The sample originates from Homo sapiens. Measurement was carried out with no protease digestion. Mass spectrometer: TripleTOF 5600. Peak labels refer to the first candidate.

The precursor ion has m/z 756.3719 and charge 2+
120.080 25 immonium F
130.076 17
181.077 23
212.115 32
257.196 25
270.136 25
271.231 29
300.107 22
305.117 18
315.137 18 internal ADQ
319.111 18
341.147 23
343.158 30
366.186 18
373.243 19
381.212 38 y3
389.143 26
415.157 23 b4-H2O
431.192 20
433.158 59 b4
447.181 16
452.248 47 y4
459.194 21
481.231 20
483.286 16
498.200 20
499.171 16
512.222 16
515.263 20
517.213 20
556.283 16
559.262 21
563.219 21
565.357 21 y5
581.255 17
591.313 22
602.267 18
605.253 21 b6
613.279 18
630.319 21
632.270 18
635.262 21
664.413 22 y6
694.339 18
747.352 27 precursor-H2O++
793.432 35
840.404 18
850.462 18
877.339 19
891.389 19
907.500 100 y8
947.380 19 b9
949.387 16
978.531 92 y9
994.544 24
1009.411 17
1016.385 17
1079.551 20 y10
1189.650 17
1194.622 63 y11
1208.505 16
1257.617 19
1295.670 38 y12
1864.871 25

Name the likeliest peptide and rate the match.
TDTDTADQVIASFK - near certain, 99%